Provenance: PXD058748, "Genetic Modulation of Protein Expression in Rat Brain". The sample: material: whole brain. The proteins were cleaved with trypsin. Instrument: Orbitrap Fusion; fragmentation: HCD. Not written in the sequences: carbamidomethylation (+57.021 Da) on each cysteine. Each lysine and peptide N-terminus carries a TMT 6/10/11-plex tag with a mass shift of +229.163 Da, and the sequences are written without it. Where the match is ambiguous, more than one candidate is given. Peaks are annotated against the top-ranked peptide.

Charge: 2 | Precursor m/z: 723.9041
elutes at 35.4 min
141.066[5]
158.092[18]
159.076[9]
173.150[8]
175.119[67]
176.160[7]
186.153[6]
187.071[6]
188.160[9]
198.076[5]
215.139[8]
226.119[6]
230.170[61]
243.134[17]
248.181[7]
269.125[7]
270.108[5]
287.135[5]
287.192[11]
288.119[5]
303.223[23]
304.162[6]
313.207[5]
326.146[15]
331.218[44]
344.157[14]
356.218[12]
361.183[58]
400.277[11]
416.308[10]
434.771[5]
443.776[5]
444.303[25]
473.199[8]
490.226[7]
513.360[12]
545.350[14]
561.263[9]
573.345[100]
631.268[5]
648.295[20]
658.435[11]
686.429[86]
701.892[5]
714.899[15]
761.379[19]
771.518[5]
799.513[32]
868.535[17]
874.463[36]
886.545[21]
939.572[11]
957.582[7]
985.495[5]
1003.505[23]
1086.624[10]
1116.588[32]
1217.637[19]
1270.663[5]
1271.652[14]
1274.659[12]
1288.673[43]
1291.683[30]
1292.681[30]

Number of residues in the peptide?
11 residues.

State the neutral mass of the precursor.
The m/z less the proton mass (1.00728), all multiplied by 2, is 1445.794 Da.

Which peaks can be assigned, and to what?
141.066  SA-18 internal
158.092  y1-17
159.076  SA internal
175.119  y1
187.071  EG internal
215.139  LE-28 internal
230.170  cleaved tag
243.134  LE internal
270.108  SAE-18 internal
287.135  y2-17
288.119  SAE internal
303.223  a1
304.162  y2
331.218  b1
344.157  y3-17
356.218  LEL internal
361.183  y3
416.308  a2
444.303  b2
473.199  y4-17
490.226  y4
545.350  a3
561.263  y5
573.345  b3
631.268  y6-17
648.295  y6
658.435  a4
686.429  b4
714.899  precursor-18^2
761.379  y7
771.518  a5
799.513  b5
868.535  b6-18
874.463  y8
886.545  b6
939.572  b7-18
957.582  b7
985.495  y9-18
1003.505  y9
1086.624  b8
1116.588  y10

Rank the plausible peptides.
TLELISAEGER, firm, 99%

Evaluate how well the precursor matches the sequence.
Using the theoretical m/z of 723.9037, one obtains an error of +0.5 ppm.

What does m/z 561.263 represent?
That peak, m/z 561.263, is y5: the last 5 residues (AEGER), charge 1+.

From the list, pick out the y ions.
y1, y2, y3, y4, y5, y6, y7, y8, y9 and y10.

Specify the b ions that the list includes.
b1, b2, b3, b4, b5, b6, b7 and b8.